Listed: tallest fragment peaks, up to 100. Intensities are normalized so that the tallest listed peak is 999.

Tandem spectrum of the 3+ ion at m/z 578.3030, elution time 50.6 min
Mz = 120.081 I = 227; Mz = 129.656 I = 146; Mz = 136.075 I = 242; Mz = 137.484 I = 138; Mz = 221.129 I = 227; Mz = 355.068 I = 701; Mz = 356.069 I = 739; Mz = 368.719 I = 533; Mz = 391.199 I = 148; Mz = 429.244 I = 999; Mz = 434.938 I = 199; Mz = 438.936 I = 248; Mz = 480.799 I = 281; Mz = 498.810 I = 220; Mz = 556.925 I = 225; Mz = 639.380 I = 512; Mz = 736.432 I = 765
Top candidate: TFAASYGADLPPIPGQK
Est. probability: 90%
Modified residues: none
Formula: C80H121N19O24
Mass error: +2.3 ppm
Intensity explained: 56%
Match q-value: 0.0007
Measured neutral mass: 1731.887 Da
Peak labels:
mz,ion
429.244,y4
736.432,y7
368.719,y7^2+
639.380,y6
136.075,Y immonium
221.129,a2
120.081,F immonium
391.199,b4

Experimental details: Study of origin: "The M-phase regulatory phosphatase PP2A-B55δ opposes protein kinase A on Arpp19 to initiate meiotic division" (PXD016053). The sample is from Xenopus laevis. Proteins trypsin-digested overnight, desalted on ZipTip C18; nanoLC (50 cm PepMap C18, 98 min gradient) on Q Exactive Plus, full scan 70,000 resolution, HCD Top20 data-dependent MS/MS. The sample was digested using trypsin. The mass spectrometer was Q Exactive Plus.